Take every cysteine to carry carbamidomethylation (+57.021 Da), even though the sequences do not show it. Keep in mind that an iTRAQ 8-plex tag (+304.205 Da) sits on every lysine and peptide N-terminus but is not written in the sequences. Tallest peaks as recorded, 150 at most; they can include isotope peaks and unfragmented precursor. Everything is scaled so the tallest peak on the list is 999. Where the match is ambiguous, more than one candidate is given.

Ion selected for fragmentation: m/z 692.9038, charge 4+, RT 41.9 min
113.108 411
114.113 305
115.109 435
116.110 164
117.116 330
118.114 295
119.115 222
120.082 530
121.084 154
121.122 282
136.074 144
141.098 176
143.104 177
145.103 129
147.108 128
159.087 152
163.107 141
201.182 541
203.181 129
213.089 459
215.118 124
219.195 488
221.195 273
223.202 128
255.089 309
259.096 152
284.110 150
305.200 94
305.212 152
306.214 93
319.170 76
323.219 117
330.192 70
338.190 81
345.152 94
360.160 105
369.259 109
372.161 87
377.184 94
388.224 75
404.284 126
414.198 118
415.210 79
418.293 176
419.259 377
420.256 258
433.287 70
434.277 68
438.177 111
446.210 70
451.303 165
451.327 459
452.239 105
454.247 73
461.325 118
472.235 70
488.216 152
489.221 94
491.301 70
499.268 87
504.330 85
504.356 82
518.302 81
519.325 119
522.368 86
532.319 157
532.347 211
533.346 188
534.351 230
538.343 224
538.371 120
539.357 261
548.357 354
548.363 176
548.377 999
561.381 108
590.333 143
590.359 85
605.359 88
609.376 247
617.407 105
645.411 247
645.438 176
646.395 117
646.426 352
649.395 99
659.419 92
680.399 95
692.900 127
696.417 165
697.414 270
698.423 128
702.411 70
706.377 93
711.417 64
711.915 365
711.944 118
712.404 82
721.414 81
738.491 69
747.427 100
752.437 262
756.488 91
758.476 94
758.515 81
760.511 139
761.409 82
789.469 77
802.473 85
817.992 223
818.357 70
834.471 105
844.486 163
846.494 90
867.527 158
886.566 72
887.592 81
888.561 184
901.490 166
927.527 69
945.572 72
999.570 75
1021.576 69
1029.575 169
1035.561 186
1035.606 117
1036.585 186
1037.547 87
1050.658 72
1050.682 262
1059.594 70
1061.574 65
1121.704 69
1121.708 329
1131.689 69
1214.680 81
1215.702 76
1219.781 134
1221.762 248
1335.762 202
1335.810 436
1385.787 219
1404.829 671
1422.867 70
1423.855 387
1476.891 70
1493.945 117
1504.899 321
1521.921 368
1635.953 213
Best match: KLAEAVDSVIVPDFQPK [0.99]
Modified residues: only the fixed ones | Intensity explained: 31% | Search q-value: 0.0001 | From protein: E1 ubiquitin-activating enzyme (Ahy_A07g032472, A0A445C6Y4) | Protein positions: 920-936 | Taxon: Arachis hypogaea | Measured neutral mass: 2767.586 Da | Order not shown by the fragments: L2-A3, V6-D7, P12-Q15
Interpreted peaks:
| m/z | ion |
|---|---|
| 113.108 | reporter ion |
| 114.113 | reporter ion |
| 115.109 | reporter ion |
| 116.110 | reporter ion |
| 117.116 | reporter ion |
| 118.114 | reporter ion |
| 119.115 | reporter ion |
| 121.122 | reporter ion |
| 305.212 | cleaved tag |
| 369.259 | b1^2 |
| 451.327 | y1 |
| 461.325 | b3^2 |
| 488.216 | PDFQ internal |
| 489.221 | PDFQ internal M+1 |
| 548.377 | y2 |
| 711.915 | b8^2 |
| 752.437 | b9-18^2 |
| 817.992 | b10^2 |
| 867.527 | b11^2 |
| 1035.561 | y6 |
| 1050.682 | b4 |
| 1121.708 | b5 |
| 1335.810 | b7 |
| 1404.829 | b8-18 |
| 1504.899 | b9-17 |
| 1521.921 | b9 |

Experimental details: The specimen is from Arachis hypogaea. Conditions of this sample: run type: fraction series; material: shell; extract: high-pH reversed-phase peptide fraction; itraq channels: mixed treatment conditions. The peptides come from proteins digested with trypsin. The instrument in this experiment was TripleTOF 5600.